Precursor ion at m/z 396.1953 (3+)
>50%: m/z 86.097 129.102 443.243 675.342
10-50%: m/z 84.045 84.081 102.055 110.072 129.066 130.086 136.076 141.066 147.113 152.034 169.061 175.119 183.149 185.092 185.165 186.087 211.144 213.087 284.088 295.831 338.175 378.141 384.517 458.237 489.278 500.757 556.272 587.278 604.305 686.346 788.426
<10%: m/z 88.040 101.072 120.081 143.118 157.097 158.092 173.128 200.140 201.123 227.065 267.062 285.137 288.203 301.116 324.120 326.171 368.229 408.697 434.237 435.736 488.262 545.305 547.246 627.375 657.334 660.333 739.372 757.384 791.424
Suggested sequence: GQDPLADRGEK as its M+1 isotope (prob. 80%); GQ(deam)DPLADRGEK (prob. 10%)
The 1 Da shift has two readings: isotope or deamidation.
Protein match: Major vault protein (MVP, Q14764)
Residues: 430-440
Taxon: Homo sapiens
Measured neutral mass: 1185.564 Da (M+1 peak)
Ions assigned, assuming the first: 443.243: y8++, 86.097: L/I immonium, 675.342: y6, 129.102: y1-H2O, 84.081: K-NH3 immonium, 788.426: y7, 169.061: b2-NH3, 186.087: b2, 84.045: E-H2O immonium, 183.149: int(PL-CO), 500.757: y9++, 587.278: y5-NH3, 147.113: y1, 185.092: int(DP-CO), 556.272: y10-NH3++, 130.086: y1-NH3, 604.305: y5, 284.088: b3-NH3, 213.087: int(DP), 102.055: E immonium, 295.831: y8+++, 211.144: int(PL), 338.175: y6++, 489.278: y4, 101.072: Q immonium, 88.040: D immonium, 657.334: y6-H2O, 301.116: b3, 434.237: y8-H2O++, 326.171: int(DPL), 158.092: a2

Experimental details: Sample: Homo sapiens. Sample details: material: lung tissue; clinical group: lung adenocarcinoma tumor; method: nanoLC-MS/MS, Q Exactive Plus, data-dependent, label-free. Proteins were cut into peptides with trypsin. Fragmentation was carried out by HCD.